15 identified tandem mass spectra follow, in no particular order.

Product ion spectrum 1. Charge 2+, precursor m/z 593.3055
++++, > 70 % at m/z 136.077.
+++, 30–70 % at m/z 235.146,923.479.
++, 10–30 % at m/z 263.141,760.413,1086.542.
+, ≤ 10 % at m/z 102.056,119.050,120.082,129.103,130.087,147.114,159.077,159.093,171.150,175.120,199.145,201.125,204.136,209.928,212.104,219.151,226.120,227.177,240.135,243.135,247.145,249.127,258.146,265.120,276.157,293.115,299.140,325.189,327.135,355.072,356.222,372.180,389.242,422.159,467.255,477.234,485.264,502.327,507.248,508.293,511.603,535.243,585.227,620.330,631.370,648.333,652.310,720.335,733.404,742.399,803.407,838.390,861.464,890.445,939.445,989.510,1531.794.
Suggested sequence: VYYEELLEK - 99%
Share of listed intensity explained: 78% | Neutral mass: 1184.596 Da
Identified fragments:
immonium E 102.056
y1-H2O 129.103
y1-NH3 130.087
immonium Y 136.077
y1 147.114
internal LL 227.177
a2 235.146
internal EL 243.135
y2-H2O 258.146
b2 263.141
internal YE-CO 265.120
y2 276.157
internal YE 293.115
internal YY-CO 299.140
internal YY 327.135
internal ELL 356.222
internal EEL 372.180
y3 389.242
internal YEE 422.159
internal EELL 485.264
y4 502.327
internal YEEL 535.243
y5 631.370
y6-H2O 742.399
y6 760.413
y7 923.479
y8 1086.542

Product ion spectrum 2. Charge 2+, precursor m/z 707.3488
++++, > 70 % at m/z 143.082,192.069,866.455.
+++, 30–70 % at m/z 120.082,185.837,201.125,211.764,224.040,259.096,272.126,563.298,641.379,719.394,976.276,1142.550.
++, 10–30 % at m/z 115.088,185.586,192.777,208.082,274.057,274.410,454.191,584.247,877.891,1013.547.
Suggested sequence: AAEEFFGVTDLSK - 99%
Share of listed intensity explained: 47% | Neutral mass: 1412.683 Da
Identified fragments:
a2 115.088
immonium F 120.082
b2 143.082
internal VT 201.125
b3 272.126
y5 563.298
y7 719.394
y8 866.455
y9 1013.547

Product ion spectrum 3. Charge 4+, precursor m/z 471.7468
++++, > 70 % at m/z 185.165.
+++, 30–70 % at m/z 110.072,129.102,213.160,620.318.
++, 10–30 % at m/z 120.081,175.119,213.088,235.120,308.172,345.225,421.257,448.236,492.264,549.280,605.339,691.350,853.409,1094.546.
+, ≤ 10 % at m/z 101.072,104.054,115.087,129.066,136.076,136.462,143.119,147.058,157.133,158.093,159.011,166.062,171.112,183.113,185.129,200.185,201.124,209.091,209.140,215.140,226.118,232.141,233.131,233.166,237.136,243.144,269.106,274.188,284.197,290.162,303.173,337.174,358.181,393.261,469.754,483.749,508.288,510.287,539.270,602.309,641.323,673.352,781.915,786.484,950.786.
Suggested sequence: KIMHMPDLQVAATC[+71.0371]VR - 90%
Neutral mass: 1882.958 Da
Identified fragments:
immonium Q 101.072
immonium M 104.054
immonium H 110.072
y1-NH3 158.093
y1 175.119
y2 274.188
y6-H2O^2 337.174
y3 448.236
b8^2 483.749
b4 510.287
b9-NH3^2 539.270
y4 549.280
y5-H2O 602.309
y5 620.318
b5 641.323
y6-H2O 673.352
y6 691.350
b7 853.409
b9 1094.546

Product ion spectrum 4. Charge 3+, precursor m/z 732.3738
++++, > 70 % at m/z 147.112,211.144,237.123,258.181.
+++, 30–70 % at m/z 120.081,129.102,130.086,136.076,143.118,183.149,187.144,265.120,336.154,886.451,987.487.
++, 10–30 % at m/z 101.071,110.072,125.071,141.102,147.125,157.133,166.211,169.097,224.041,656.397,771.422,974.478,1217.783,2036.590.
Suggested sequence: TYALQSGSSVTLTDDPIEAVK - 90%
Share of listed intensity explained: 58% | Neutral mass: 2194.100 Da
Identified fragments:
immonium Q 101.071
y1-H2O 129.102
y1-NH3 130.086
immonium Y 136.076
y1 147.112
internal PI-CO 183.149
internal PI 211.144
a2 237.123
b2 265.120
b3 336.154
y6 656.397
y7 771.422
y8 886.451
y9 987.487

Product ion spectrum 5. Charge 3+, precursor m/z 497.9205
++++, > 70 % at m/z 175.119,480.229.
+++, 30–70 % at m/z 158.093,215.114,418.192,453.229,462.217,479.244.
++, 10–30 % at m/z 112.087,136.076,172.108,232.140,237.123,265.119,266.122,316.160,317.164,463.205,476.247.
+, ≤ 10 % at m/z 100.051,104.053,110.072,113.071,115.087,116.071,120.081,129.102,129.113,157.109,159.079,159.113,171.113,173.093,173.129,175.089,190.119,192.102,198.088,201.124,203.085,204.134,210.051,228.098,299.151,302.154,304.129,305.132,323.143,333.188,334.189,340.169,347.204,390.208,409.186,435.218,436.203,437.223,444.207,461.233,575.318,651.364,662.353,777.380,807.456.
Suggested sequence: MAVALSAADSVETAR - 99%
Share of listed intensity explained: 23% | Neutral mass: 1490.740 Da
Identified fragments:
immonium M 104.053
immonium R-NH3 112.087
immonium R 129.113
y1-H2O 157.109
y1-NH3 158.093
a2 175.089
y1 175.119
b2 203.085
b3 302.154
y3 347.204
y4 476.247
y5 575.318
y6 662.353
y7 777.380

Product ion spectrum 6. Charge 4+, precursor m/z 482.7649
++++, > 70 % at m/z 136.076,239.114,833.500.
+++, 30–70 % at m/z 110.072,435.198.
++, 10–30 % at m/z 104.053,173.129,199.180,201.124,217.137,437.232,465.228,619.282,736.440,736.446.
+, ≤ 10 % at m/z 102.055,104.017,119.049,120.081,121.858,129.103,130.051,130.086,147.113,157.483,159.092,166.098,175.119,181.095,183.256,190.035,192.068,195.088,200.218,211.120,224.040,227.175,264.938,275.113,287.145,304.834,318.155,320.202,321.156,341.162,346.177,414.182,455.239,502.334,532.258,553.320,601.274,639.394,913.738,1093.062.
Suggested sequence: RYDPSYSLIPPHLTLR - 99%
Share of listed intensity explained: 52% | Neutral mass: 1927.030 Da
Identified fragments:
immonium H 110.072
immonium Y 136.076
internal SL-CO 173.129
y1 175.119
internal LI-CO 199.180
internal SL 201.124
internal LI 227.175
y5^2 320.202
b3 435.198
y4 502.334
b5-H2O 601.274
b5 619.282
y5 639.394
y6 736.446
y7 833.500

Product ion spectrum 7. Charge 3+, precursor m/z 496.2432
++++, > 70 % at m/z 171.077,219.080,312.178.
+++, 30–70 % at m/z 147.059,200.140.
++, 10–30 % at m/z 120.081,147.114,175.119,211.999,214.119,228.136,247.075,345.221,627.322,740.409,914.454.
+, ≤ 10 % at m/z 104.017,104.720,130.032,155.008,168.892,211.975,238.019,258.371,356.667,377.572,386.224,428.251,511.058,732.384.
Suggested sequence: DMVNLC[+71.0371]LSLDHR - 90%
Neutral mass: 1485.708 Da
Identified fragments:
y1 175.119
a2 219.080
b2 247.075
y2 312.178
y5 627.322
y6 740.409
y7 914.454

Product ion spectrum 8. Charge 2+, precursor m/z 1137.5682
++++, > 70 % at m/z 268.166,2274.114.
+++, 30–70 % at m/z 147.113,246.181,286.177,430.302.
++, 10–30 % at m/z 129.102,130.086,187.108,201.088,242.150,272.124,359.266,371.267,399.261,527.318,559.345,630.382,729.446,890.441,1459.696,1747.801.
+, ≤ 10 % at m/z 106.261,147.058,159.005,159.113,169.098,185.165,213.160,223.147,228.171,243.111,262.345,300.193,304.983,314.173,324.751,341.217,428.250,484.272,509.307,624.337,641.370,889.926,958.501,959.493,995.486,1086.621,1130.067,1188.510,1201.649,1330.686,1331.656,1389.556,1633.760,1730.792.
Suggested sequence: VSVLQNC[+71.0371]EEDKNDVAEALVK - 90%
Neutral mass: 2273.122 Da
Identified fragments:
y1-H2O 129.102
y1-NH3 130.086
y1 147.113
a2 159.113
b2-H2O 169.098
internal VL-CO 185.165
b2 187.108
internal AE 201.088
internal VL 213.160
y2-H2O 228.171
internal LQ 242.150
y2 246.181
b3-H2O 268.166
internal AEA 272.124
b3 286.177
internal SVL 300.193
internal EAL 314.173
internal VLQ 341.217
y3 359.266
a4 371.267
b4 399.261
internal SVLQ 428.250
y4 430.302
b5-H2O 509.307
b5 527.318
y5 559.345
b6-NH3 624.337
y6 630.382
b6 641.370
y7 729.446
y10 1086.621
b10 1188.510
y11 1201.649
y12 1330.686
y14 1633.760
y15-NH3 1730.792
y15 1747.801

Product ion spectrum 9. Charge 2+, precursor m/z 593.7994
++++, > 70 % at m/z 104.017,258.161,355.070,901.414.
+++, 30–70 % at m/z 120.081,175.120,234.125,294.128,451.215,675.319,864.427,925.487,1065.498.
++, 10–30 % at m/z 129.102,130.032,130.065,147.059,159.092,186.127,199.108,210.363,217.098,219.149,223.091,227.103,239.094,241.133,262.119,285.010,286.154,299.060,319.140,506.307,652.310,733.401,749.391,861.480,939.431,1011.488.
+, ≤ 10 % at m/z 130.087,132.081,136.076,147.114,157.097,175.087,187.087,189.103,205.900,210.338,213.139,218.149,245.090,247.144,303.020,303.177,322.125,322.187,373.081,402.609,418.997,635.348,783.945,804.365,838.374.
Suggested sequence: NFGINYM(ox)LAK - 90%
Share of listed intensity explained: 20% | Neutral mass: 1185.584 Da
Identified fragments:
immonium F 120.081
y1-H2O 129.102
y1-NH3 130.087
immonium Y 136.076
y1 147.114
y2 218.149
a2 234.125
b2-NH3 245.090
b2 262.119
b3 319.140
y8-CH4SO 861.480
y8 925.487

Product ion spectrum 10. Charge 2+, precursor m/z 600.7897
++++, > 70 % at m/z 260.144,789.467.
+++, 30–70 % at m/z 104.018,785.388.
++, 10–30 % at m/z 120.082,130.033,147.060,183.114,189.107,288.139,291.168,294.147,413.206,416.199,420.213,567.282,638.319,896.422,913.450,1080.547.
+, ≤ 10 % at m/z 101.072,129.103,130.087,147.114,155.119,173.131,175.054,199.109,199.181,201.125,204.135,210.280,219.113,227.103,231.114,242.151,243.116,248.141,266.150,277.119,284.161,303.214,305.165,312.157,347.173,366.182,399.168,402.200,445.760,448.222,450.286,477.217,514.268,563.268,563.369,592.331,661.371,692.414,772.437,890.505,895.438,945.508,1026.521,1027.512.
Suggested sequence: C[+71.0371]LQFAFESGK - 90%
Neutral mass: 1199.565 Da
Identified fragments:
immonium Q 101.072
immonium F 120.082
y1-H2O 129.103
y1-NH3 130.087
a1 147.060
y1 147.114
y2 204.135
internal FA 219.113
internal LQ 242.151
a2 260.144
internal FE 277.119
b2 288.139
y3 291.168
internal QFA 347.173
internal FAF 366.182
b3-NH3 399.168
y4-H2O 402.200
b3 416.199
y4 420.213
y8-H2O^2 448.222
b4 563.268
y5 567.282
y6 638.319
y7 785.388
y8-H2O 895.438
y8-NH3 896.422
y8 913.450

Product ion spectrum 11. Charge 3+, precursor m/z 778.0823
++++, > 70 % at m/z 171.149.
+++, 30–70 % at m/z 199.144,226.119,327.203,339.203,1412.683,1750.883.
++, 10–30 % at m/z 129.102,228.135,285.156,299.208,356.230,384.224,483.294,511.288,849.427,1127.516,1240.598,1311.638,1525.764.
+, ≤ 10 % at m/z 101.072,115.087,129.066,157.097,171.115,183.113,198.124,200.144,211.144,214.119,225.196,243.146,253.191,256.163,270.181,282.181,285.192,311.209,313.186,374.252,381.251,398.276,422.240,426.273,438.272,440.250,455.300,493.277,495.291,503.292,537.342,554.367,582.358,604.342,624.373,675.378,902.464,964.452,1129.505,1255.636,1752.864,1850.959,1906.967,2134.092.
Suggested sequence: VVAGVGVPQITAIYDC[+71.0371]ATEARK - 90%
Neutral mass: 2331.225 Da
Identified fragments:
immonium Q 101.072
internal AG 129.066
y1-H2O 129.102
internal GV 157.097
a2 171.149
internal PQ-CO 198.124
b2 199.144
internal GVG 214.119
internal PQ 226.119
internal VAG 228.135
y4-H2O^2 243.146
internal VGV 256.163
b3 270.181
internal AGVG 285.156
a4 299.208
internal GVGV 313.186
b4 327.203
internal PQI 339.203
y3 374.252
a5 398.276
b5 426.273
internal VPQI 438.272
internal PQIT 440.250
a6 455.300
b6 483.294
y4 503.292
internal PQITA 511.288
a7 554.367
b7 582.358
y5 604.342
internal PQITAI 624.373
y6 675.378
y7 849.427
y8 964.452
y9 1127.516
y10 1240.598
y11 1311.638
y12 1412.683
y13 1525.764
y15 1750.883
y17 1906.967
y20 2134.092

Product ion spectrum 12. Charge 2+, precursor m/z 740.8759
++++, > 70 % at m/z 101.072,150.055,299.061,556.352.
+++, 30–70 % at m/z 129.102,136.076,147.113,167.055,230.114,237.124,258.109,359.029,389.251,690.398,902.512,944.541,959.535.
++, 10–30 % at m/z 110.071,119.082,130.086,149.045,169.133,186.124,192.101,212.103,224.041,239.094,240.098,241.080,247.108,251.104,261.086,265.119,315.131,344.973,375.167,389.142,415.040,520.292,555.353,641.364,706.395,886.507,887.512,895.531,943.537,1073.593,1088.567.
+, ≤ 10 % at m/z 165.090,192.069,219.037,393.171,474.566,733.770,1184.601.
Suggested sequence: YTQEGPVGLM(ox)GGKK - 90%; else YTQEGP(ox)VGLMGGKK - 5%
Too few site-determining ions to place the modification firmly.
Share of listed intensity explained: 35% | Neutral mass: 1479.737 Da
Identified fragments under the best match:
immonium Q 101.072
y1-H2O 129.102
y1-NH3 130.086
immonium Y 136.076
y1 147.113
a2 237.124
b2-H2O 247.108
b2 265.119
internal QEG 315.131
b3-H2O 375.167
y4 389.251
b3 393.171
y7 706.395
y10-CH4SO 895.531
y9 902.512
y10 959.535
y11 1088.567

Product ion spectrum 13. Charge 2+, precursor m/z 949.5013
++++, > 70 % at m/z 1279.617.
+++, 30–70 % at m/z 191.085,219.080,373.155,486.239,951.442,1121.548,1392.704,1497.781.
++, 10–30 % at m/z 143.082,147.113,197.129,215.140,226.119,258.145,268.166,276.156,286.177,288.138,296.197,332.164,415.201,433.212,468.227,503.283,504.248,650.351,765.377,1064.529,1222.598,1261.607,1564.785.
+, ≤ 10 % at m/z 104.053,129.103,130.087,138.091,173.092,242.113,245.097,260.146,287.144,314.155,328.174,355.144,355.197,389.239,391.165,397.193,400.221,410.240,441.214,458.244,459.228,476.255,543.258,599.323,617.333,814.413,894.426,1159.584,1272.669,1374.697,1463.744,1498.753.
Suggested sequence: LC[+71.0371]IPQIDEEQVLEGLK - 90%
Neutral mass: 1896.988 Da
Identified fragments:
y1-H2O 129.103
y1-NH3 130.087
y1 147.113
a2 260.146
b2 288.138
y10 1159.584
y11 1272.669
y13 1497.781

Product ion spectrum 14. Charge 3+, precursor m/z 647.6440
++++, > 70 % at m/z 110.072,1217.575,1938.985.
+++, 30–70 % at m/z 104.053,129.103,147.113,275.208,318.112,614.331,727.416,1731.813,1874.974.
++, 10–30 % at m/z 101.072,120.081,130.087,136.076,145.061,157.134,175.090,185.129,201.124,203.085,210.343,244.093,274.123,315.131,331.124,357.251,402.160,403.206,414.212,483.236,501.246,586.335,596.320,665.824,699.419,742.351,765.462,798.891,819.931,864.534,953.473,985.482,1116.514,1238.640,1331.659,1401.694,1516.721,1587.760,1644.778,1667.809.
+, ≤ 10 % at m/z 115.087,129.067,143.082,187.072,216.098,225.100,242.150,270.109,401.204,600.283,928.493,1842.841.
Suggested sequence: AAMALNC[+71.0371]EIATDTKFDR - 90%
Neutral mass: 1939.910 Da
Identified fragments:
immonium M 104.053
a2 115.087
immonium F 120.081
b2 143.082
b3 274.123
y12^2 742.351
y13^2 798.891
y8 953.473
y14 1667.809

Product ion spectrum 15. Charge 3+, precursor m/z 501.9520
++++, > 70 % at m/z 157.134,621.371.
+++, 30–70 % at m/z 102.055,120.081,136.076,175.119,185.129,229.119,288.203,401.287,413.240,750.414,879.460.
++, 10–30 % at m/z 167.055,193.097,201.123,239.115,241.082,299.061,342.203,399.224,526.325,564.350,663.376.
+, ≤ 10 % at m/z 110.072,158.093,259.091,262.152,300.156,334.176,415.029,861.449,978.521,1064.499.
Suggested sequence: AILDLVEEGYLIR - 99%
Share of listed intensity explained: 81% | Neutral mass: 1502.834 Da
Identified fragments:
immonium E 102.055
immonium Y 136.076
a2 157.134
y1-NH3 158.093
y1 175.119
b2 185.129
internal LD-CO 201.123
internal LD 229.119
internal EE-H2O 241.082
internal EE 259.091
y2 288.203
internal GYL 334.176
internal ILD 342.203
y3 401.287
b4 413.240
b5 526.325
y4 564.350
y5 621.371
y6 750.414
y7-H2O 861.449
y7 879.460
y8 978.521

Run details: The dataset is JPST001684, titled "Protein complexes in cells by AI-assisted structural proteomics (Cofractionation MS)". The sample was taken from Bacillus subtilis subsp. subtilis str. 168. The proteins underwent trypsin digestion. Which instrument? Q Exactive.